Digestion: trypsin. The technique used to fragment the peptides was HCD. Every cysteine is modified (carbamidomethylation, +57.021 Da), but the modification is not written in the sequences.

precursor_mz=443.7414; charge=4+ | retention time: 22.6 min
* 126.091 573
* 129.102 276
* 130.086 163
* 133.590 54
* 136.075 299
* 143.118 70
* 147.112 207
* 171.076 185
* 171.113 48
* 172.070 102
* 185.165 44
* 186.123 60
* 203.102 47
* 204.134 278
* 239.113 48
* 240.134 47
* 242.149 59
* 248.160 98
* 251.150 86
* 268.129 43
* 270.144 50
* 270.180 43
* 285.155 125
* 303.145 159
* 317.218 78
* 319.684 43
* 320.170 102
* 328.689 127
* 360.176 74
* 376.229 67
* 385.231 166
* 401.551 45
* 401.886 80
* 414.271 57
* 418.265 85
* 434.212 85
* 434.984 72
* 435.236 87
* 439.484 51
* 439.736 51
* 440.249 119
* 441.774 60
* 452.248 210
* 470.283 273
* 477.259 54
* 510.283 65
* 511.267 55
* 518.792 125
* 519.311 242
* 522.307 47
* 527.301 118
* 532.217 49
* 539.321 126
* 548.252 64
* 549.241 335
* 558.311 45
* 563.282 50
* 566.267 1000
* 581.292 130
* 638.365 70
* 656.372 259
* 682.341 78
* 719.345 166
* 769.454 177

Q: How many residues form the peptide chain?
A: Peptide length = 15 residues.

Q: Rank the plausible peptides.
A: YRNDK[+42.0106]NGIIHTTIGK (0.90)

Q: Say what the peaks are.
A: 147.112 [y1+], 204.134 [y2+], 317.218 [y3+], 418.265 [y4+], 519.311 [y5+], 656.372 [y6+], 328.689 [y6++], 769.454 [y7+], 385.231 [y7++], 441.774 [y8++], 470.283 [y9++], 527.301 [y10++], 320.170 [b2+], 434.212 [b3+], 549.241 [b4+], 719.345 [b5+], 360.176 [b5++], 129.102 [y1-H2O+], 130.086 [y1-NH3+], 186.123 [y2-H2O+], 638.365 [y6-H2O+], 319.684 [y6-H2O++], 376.229 [y7-H2O++], 518.792 [y10-NH3++], 303.145 [b2-NH3+], 532.217 [b4-NH3+], 439.484 [precursor-NH3++++], 171.113 [GI internal], 172.070 [NG internal], 203.102 [TT internal], 239.113 [HT internal], 251.150 [IH internal], 285.155 [K[+42.0106]N internal], 126.091 [Imm-K(ac)-NH3], 136.075 [Imm-Y], 143.118 [Imm-K(ac)], 439.736 [precursor-NH3++++ isotope]

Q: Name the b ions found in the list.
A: b2, b3, b4 and b5.

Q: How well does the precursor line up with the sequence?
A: Calculated m/z 443.7417 implies an error of -0.7 ppm.

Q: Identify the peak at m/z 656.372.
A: Peak m/z 656.372 -> y6+: the last 6 residues (HTTIGK), charge 1+.